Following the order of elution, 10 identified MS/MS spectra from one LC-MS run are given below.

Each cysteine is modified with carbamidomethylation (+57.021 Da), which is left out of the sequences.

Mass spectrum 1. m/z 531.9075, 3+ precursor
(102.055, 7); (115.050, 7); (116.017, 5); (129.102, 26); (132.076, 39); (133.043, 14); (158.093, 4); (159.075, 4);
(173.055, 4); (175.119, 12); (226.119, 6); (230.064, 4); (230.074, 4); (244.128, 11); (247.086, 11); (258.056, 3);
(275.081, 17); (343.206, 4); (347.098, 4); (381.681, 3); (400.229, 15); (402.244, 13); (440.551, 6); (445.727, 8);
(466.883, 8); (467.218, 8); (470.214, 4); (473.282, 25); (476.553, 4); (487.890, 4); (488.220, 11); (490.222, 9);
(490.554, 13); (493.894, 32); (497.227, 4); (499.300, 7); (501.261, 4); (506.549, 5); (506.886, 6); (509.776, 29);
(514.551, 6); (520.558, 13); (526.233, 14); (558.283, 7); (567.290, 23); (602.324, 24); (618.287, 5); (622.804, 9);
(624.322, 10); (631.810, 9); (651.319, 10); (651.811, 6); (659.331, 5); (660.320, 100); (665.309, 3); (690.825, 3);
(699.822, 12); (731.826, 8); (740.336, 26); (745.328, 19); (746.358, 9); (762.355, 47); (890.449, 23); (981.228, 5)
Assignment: NCGEDKKCEANLR
Confidence: 0.99
Lower-ranked matches: nothing close
Error: -1.8 ppm
Fragment ions: y1 175.119 | y3 402.244 | y4 473.282 | y5 602.324 | y6 762.355 | y6 2+ 381.681 | y7 890.449 | y7 2+ 445.727 | y8 2+ 509.776 | y9 2+ 567.290 | y10 2+ 631.810 | y11 2+ 660.320 | y11 3+ 440.551 | y12 2+ 740.336 | y12 3+ 493.894 | b2 275.081 | y1-NH3 158.093 | y6-NH3 745.328 | y8-NH3 2+ 501.261 | y9-H2O 2+ 558.283 | y10-H2O 2+ 622.804 | y11-H2O 2+ 651.319 | y11-NH3 2+ 651.811 | y12-NH3 2+ 731.826 | b2-NH3 258.056 | a2 247.086 | precursor-NH3 3+ 526.233 | internal DK 244.128 | E immonium 102.055 | C(cam) immonium 133.043

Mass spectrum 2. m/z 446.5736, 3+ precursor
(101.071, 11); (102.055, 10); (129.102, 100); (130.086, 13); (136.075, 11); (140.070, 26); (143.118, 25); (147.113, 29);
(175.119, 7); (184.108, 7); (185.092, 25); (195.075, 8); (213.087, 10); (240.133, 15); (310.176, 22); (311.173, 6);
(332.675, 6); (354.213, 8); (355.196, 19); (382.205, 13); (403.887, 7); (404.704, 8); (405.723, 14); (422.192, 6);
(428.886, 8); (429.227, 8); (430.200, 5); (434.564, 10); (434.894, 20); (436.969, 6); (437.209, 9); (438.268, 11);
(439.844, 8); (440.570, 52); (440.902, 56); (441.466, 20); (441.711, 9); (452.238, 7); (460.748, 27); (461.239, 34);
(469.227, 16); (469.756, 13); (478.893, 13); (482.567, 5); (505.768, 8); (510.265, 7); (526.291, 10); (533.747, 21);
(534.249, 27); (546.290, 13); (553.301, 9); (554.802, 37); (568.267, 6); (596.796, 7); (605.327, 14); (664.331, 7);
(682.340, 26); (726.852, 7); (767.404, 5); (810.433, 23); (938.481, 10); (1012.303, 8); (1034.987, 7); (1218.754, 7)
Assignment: QTGIQKEDKYK
Confidence: 0.99
Lower-ranked matches: nothing close
Error: +0.2 ppm
Fragment ions: y1 147.113 | y2 310.176 | y3 438.268 | y4 553.301 | y5 682.340 | y6 810.433 | y6 2+ 405.723 | y7 2+ 469.756 | y8 2+ 526.291 | y9 2+ 554.802 | y10 2+ 605.327 | y10 3+ 403.887 | y1-H2O 129.102 | y1-NH3 130.086 | y5-H2O 664.331 | y7-H2O 2+ 460.748 | y7-NH3 2+ 461.239 | y9-NH3 2+ 546.290 | b2-NH3 213.087 | b4-H2O 382.205 | b5-H2O 510.265 | b7-H2O 767.404 | b9-H2O 2+ 505.768 | a1 101.071 | precursor-H2O 3+ 440.570 | precursor-NH3 3+ 440.902 | E immonium 102.055 | Y immonium 136.075

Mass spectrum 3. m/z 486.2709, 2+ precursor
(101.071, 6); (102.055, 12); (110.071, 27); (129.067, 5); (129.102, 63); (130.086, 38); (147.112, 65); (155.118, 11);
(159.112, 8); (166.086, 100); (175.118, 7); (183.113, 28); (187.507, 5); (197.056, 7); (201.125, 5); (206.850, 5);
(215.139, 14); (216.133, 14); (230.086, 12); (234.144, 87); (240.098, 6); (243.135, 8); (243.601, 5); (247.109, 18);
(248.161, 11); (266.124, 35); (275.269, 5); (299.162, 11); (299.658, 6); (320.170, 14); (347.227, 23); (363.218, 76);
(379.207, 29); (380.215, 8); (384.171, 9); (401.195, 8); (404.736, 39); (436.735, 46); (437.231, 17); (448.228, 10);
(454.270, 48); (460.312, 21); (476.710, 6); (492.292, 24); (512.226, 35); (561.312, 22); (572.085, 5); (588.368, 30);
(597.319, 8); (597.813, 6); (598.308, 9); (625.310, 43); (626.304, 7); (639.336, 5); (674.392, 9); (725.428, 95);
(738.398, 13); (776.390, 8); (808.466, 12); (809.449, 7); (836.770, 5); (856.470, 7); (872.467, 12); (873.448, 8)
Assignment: VM(ox)HQIISK
Confidence: 0.99
Lower-ranked matches: nothing close
Error: +0.3 ppm
Fragment ions: y1 147.112 | y2 234.144 | y3 347.227 | y4 460.312 | y5 588.368 | y6 725.428 | y6 2+ 363.218 | y7 872.467 | y7 2+ 436.735 | b2 247.109 | b3 384.171 | b4 512.226 | b5 625.310 | b6 738.398 | y1-H2O 129.102 | y1-NH3 130.086 | y2-H2O 216.133 | y7-CH4SO 808.466 | y7-CH4SO 2+ 404.736 | b2-CH4SO 183.113 | b3-CH4SO 320.170 | b4-CH4SO 448.228 | b5-CH4SO 561.312 | b6-CH4SO 674.392 | a5 597.319 | precursor-CH4SO 2+ 454.270 | internal HQ 266.124 | internal HQI 379.207 | internal HQII 492.292 | Q immonium 101.071 | H immonium 110.071

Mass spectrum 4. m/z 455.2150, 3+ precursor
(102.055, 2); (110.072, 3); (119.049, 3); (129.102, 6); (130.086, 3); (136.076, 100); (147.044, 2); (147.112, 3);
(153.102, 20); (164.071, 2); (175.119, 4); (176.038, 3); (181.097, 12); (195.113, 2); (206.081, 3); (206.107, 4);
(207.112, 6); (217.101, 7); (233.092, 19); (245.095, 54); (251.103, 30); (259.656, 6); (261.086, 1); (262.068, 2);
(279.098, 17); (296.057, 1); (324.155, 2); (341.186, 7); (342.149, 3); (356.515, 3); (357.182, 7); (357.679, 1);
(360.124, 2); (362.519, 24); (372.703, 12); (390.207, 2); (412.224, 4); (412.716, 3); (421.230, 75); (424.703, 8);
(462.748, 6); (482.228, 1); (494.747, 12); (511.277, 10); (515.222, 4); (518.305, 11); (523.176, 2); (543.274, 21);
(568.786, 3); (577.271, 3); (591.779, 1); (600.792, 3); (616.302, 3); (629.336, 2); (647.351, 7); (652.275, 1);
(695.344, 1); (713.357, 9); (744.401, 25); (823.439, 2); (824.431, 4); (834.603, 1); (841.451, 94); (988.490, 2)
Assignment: YDPM(ox)PPESQRK
Confidence: 0.99
Lower-ranked matches: nothing close
Error: -0.5 ppm
Fragment ions: y1 147.112 | y4 518.305 | y4 2+ 259.656 | y5 647.351 | y6 744.401 | y6 2+ 372.703 | y7 841.451 | y7 2+ 421.230 | y8 988.490 | y8 2+ 494.747 | y9 2+ 543.274 | y9 3+ 362.519 | y10 2+ 600.792 | b2 279.098 | y1-H2O 129.102 | y1-NH3 130.086 | y5-H2O 629.336 | y7-H2O 823.439 | y7-NH3 824.431 | y7-H2O 2+ 412.224 | y7-NH3 2+ 412.716 | y8-CH4SO 2+ 462.748 | y9-CH4SO 2+ 511.277 | y10-CH4SO 2+ 568.786 | y10-H2O 2+ 591.779 | b2-H2O 261.086 | a2 251.103 | internal PP 195.113 | internal PM(ox)-CO 217.101 | internal PM(ox) 245.095 | internal PPE 324.155 | internal PM(ox)P 342.149 | internal DPM(ox) 360.124 | internal PPESQR 695.344 | E immonium 102.055 | Y immonium 136.076

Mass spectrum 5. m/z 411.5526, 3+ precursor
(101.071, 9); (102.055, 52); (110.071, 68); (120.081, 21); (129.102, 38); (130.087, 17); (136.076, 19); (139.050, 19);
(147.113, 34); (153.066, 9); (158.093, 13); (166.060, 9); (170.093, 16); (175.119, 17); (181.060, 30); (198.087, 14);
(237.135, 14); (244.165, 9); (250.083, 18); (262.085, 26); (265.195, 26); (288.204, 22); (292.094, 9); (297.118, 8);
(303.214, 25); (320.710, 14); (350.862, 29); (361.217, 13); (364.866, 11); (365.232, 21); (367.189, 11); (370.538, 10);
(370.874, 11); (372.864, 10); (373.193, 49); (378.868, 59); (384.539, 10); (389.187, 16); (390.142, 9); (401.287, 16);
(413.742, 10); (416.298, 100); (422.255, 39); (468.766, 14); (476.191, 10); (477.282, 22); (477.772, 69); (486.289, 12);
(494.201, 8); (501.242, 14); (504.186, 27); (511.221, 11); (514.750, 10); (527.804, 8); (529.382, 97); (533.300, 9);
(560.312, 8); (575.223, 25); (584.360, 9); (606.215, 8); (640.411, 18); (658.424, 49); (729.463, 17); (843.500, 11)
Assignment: NM(ox)QNAEIIRK
Confidence: 0.99
Lower-ranked matches: nothing close
Error: +1.3 ppm
Fragment ions: y1 147.113 | y2 303.214 | y3 416.298 | y4 529.382 | y4 2+ 265.195 | y5 658.424 | y6 729.463 | y6 2+ 365.232 | y7 843.500 | y7 2+ 422.255 | y8 2+ 486.289 | b2 262.085 | b3 390.142 | b4 504.186 | b5 575.223 | y1-H2O 129.102 | y1-NH3 130.087 | y5-H2O 640.411 | y5-H2O 2+ 320.710 | y7-NH3 2+ 413.742 | y8-H2O 2+ 477.282 | y8-NH3 2+ 477.772 | b2-CH4SO 198.087 | a4 476.191 | Q immonium 101.071 | E immonium 102.055

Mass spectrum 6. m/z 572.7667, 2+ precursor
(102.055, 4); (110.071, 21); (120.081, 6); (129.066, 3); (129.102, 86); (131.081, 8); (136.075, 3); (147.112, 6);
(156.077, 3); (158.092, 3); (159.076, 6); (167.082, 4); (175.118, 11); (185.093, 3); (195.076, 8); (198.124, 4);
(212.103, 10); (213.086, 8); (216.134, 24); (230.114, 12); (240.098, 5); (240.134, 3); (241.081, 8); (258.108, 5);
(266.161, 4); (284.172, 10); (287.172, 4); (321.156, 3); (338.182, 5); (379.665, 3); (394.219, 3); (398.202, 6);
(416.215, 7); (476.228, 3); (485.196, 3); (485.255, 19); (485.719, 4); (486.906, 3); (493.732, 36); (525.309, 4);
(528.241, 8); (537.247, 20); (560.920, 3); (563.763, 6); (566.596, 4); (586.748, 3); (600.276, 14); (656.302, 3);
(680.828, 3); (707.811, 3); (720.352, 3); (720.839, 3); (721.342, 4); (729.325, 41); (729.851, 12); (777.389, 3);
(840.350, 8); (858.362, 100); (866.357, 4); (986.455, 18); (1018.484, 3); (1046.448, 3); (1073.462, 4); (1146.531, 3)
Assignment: ASKEEDFYR
Confidence: 0.99
Lower-ranked matches: nothing close
Error: -0.7 ppm
Fragment ions: y1 175.118 | y2 338.182 | y3 485.255 | y4 600.276 | y5 729.325 | y6 858.362 | y7 986.455 | y7 2+ 493.732 | y8 2+ 537.247 | b2 159.076 | b3 287.172 | b4 416.215 | b8 2+ 485.719 | y1-NH3 158.092 | y2-NH3 321.156 | y6-H2O 840.350 | y8-H2O 2+ 528.241 | b4-H2O 398.202 | a2 131.081 | precursor-H2O 2+ 563.763 | internal SK-H2O 198.124 | internal SK 216.134 | E immonium 102.055 | F immonium 120.081 | Y immonium 136.075

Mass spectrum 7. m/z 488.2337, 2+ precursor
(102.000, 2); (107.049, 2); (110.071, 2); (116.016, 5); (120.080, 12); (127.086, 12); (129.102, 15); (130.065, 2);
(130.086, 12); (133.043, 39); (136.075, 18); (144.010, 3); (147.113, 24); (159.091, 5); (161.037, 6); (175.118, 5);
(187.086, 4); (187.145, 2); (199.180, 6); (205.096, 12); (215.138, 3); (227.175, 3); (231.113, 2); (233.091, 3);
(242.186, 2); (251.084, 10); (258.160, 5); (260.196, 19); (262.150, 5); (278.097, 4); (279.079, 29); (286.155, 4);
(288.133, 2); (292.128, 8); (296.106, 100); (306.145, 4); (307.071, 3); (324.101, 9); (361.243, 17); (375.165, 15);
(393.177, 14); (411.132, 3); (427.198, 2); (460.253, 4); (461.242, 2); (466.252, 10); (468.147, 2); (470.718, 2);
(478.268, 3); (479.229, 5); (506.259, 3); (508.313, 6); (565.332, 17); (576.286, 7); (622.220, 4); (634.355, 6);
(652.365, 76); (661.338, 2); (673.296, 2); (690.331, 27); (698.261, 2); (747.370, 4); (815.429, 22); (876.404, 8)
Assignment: CYSGFTLK
Confidence: 0.99
Lower-ranked matches: nothing close
Error: -0.3 ppm
Fragment ions: y1 147.113 | y2 260.196 | y3 361.243 | y4 508.313 | y5 565.332 | y6 652.365 | y7 815.429 | b2 324.101 | b3 411.132 | y1-H2O 129.102 | y1-NH3 130.086 | y2-H2O 242.186 | y6-H2O 634.355 | b6-H2O 698.261 | a1 133.043 | a2 296.106 | precursor-H2O 2+ 479.229 | internal TL-CO 187.145 | internal GF 205.096 | internal TL 215.138 | internal GFT-H2O 288.133 | internal SGF 292.128 | internal GFT 306.145 | internal SGFT 393.177 | F immonium 120.080 | Y immonium 136.075

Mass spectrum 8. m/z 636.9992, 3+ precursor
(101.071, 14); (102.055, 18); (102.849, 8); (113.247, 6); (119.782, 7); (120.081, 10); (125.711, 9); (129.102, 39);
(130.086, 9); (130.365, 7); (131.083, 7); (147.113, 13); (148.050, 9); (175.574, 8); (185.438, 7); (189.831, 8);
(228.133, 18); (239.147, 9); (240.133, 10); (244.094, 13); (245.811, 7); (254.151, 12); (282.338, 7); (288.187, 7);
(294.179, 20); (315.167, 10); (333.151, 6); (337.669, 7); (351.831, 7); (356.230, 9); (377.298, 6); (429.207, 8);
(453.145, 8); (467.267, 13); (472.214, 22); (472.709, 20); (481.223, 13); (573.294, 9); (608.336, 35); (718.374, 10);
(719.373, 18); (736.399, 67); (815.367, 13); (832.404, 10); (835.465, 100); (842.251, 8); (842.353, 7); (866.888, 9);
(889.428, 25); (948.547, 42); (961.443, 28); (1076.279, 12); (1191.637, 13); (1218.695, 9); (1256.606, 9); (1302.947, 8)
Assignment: QKVQSM(ox)NEIVQSNLFK
Confidence: 0.99
Lower-ranked matches: nothing close
Error: -0.9 ppm
Fragment ions: y1 147.113 | y2 294.179 | y5 608.336 | y6 736.399 | y7 835.465 | y8 948.547 | y10 1191.637 | b3 356.230 | b7 832.404 | b8 961.443 | b8 2+ 481.223 | y1-H2O 129.102 | y1-NH3 130.086 | y6-NH3 719.373 | b2-H2O 239.147 | b2-NH3 240.133 | b2-H2O 2+ 120.081 | b4-NH3 467.267 | b7-NH3 815.367 | b8-H2O 2+ 472.214 | b8-NH3 2+ 472.709 | a1 101.071 | internal VQ 228.133 | internal NE 244.094 | internal VQS 315.167 | internal VQSN 429.207 | E immonium 102.055

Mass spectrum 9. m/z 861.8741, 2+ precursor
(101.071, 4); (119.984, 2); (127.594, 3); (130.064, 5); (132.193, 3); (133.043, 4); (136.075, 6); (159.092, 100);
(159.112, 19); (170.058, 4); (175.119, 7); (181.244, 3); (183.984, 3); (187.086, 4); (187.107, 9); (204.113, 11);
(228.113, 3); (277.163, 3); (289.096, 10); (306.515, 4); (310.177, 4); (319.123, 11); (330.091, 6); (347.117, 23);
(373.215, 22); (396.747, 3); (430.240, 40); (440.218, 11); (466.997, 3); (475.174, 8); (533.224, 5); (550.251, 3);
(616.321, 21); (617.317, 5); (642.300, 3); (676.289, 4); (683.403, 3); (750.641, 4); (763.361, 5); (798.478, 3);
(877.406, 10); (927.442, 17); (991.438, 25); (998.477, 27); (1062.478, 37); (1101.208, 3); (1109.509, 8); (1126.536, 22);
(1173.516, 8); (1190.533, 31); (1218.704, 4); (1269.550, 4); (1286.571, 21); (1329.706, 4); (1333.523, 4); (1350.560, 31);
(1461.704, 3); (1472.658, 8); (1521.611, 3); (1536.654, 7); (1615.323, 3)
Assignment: SVWCQANNM(ox)WGPTR
Confidence: 0.99
Lower-ranked matches: nothing close
Error: -3.8 ppm
Fragment ions: y1 175.119 | y3 373.215 | y4 430.240 | y5 616.321 | y6 763.361 | y7 877.406 | y8 991.438 | y9 1062.478 | y10 1190.533 | y12 1536.654 | b2 187.107 | b4 533.224 | y8-CH4SO 927.442 | y9-CH4SO 998.477 | y10-CH4SO 1126.536 | y10-NH3 1173.516 | y11-CH4SO 1286.571 | b11-NH3 1333.523 | a2 159.112 | internal CQ 289.096 | internal WC-CO 319.123 | internal WC 347.117 | internal WCQ 475.174 | Q immonium 101.071 | C(cam) immonium 133.043 | W immonium 159.092

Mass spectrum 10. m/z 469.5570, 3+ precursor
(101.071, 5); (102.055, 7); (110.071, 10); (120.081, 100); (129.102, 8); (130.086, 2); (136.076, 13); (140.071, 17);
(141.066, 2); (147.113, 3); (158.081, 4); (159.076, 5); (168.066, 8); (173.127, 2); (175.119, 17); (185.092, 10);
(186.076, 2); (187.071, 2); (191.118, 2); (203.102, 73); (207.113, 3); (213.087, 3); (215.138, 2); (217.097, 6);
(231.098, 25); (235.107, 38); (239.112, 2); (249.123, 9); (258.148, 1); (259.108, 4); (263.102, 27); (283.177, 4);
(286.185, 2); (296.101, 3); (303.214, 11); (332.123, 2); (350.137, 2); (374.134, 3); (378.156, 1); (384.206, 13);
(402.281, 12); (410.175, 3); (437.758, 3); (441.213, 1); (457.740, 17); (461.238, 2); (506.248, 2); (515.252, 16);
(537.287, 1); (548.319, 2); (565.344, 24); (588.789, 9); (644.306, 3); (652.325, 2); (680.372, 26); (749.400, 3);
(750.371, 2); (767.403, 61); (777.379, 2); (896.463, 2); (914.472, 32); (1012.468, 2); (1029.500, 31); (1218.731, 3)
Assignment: TEFDFSDYVKR
Confidence: 0.99
Lower-ranked matches: nothing close
Error: -1.6 ppm
Fragment ions: y1 175.119 | y2 303.214 | y3 402.281 | y4 565.344 | y4 2+ 283.177 | y5 680.372 | y6 767.403 | y6 2+ 384.206 | y7 914.472 | y7 2+ 457.740 | y8 1029.500 | y8 2+ 515.252 | y9 2+ 588.789 | b2 231.098 | y2-NH3 286.185 | y4-NH3 548.319 | y6-H2O 749.400 | y6-NH3 750.371 | y7-H2O 896.463 | y8-NH3 1012.468 | y8-H2O 2+ 506.248 | y10-H2O 2+ 644.306 | b2-H2O 213.087 | a2 203.102 | internal FS-CO 207.113 | internal FS-H2O 217.097 | internal FS 235.107 | internal FD 263.102 | internal DFS-H2O 332.123 | internal DFS 350.137 | E immonium 102.055 | F immonium 120.081 | Y immonium 136.076

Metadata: The sample analysed here came from Homo sapiens. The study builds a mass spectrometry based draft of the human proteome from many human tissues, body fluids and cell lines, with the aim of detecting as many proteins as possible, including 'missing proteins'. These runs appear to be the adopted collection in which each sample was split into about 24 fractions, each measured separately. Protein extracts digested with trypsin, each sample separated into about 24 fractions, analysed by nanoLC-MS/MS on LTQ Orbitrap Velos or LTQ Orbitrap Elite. Proteins were digested with trypsin. The method of fragmentation was HCD.